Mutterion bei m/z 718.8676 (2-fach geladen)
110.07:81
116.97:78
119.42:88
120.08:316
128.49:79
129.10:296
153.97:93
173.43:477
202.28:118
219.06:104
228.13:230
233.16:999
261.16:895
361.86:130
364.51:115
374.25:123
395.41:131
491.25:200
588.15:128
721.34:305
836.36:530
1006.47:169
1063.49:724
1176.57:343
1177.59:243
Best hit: LFIGGLN(deam)TETNEK
Confidence: 0.99
Monoisotopic mass: 1435.7195 Da
Precursor error: +0.8 ppm
Cleavages seen: 6 of 12
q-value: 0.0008
Stretches of unproven order: L1-F2, G5-L6, T8-E9, T10-K13
Fragment assignments:
  120.08 imm(F)
  129.10 y1-H2O
  228.13 int. IGG
  233.16 a2
  261.16 b2
  374.25 b3
  491.25 y4
  721.34 y6
  836.36 y7
  1006.47 y9
  1063.49 y10
  1176.57 y11

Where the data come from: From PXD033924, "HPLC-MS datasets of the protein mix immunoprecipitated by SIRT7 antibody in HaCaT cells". Organism: Homo sapiens. Experimental condition: strain: HaCaT; material: keratinocyte cell lysate; medium: DMEM with 10% fetal bovine serum. Cleavage enzyme: trypsin. Instrument: Orbitrap Fusion; fragmentation: HCD.